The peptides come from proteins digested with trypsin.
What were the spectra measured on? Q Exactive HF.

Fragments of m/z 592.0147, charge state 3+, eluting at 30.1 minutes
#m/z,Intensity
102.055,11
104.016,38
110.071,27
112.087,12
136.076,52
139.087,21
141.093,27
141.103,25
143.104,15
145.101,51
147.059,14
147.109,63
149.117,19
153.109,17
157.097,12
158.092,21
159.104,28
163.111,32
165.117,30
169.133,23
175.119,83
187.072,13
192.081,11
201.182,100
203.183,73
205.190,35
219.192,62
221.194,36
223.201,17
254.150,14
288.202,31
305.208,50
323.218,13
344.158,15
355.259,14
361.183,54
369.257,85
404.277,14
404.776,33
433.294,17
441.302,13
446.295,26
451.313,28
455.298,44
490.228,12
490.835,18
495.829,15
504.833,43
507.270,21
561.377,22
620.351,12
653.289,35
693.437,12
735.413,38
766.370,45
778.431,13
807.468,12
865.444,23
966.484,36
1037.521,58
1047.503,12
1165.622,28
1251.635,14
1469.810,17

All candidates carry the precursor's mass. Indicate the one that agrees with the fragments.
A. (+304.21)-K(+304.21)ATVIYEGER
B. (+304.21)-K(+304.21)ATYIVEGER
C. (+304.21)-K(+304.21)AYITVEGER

A. Matches (b and y ions) = 13 for A, 9 for B and 7 for C.

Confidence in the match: near certain
What each peak is:
- 175.119: y1
- 361.183: y3
- 490.228: y4
- 653.289: y5
- 766.370: y6
- 865.444: y7
- 966.484: y8
- 1037.521: y9
- 369.257: b1 2+
- 404.776: b2 2+
- 455.298: b3 2+
- 504.833: b4 2+
- 561.377: b5 2+
- 158.092: y1-NH3
- 344.158: y3-NH3
- 446.295: b3-H2O 2+
- 495.829: b4-H2O 2+
- 102.055: imm. E
- 112.087: imm. R-NH3
- 136.076: imm. Y